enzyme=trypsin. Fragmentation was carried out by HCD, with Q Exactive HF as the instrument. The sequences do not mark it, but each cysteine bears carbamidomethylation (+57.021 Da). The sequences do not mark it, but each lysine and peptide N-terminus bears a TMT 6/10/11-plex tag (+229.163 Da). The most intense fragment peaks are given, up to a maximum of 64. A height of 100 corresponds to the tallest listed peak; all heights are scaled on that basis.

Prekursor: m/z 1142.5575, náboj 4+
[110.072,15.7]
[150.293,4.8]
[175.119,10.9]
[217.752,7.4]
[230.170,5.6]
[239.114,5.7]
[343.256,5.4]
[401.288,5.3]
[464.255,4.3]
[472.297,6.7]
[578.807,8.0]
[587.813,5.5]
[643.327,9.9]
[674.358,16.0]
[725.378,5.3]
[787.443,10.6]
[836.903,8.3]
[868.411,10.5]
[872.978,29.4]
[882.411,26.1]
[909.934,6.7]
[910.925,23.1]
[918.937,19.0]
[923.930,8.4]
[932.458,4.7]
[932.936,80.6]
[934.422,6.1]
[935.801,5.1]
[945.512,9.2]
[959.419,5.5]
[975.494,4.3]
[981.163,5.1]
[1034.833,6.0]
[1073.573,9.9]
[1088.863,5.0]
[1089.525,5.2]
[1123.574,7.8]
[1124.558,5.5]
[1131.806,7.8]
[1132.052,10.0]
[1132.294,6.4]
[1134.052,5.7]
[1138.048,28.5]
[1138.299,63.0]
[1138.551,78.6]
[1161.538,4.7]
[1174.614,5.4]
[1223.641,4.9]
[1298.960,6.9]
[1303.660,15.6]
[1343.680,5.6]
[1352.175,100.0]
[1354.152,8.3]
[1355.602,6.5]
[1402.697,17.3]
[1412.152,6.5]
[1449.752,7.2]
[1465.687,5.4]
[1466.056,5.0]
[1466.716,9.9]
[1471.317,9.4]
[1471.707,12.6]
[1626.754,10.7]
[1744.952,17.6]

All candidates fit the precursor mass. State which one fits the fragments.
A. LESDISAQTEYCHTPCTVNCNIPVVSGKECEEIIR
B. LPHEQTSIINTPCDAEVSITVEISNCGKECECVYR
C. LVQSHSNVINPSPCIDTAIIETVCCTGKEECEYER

A

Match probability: 0.99
Ions assigned: 110.072 -> imm H; 175.119 -> y1; 230.170 -> tag ion; 239.114 -> internal HT; 343.256 -> b1; 401.288 -> y3; 472.297 -> b2; 674.358 -> b4; 725.378 -> y10++; 787.443 -> b5; 872.978 -> y13++; 882.411 -> b13++; 923.930 -> b14-H2O++; 932.936 -> b14++; 945.512 -> b7; 981.163 -> y23+++; 1073.573 -> b8; 1088.863 -> y25+++; 1123.574 -> y17++; 1138.048 -> precursor-H2O++++; 1138.299 -> precursor-NH3++++; 1138.551 -> precursor-NH3++++ iso1; 1161.538 -> b18++; 1174.614 -> b9; 1223.641 -> y19++; 1303.660 -> b10; 1343.680 -> y21-NH3++; 1352.175 -> y21++; 1355.602 -> b21++; 1402.697 -> y22++; 1412.152 -> b22++; 1449.752 -> y10; 1466.716 -> b11; 1626.754 -> b12; 1744.952 -> y13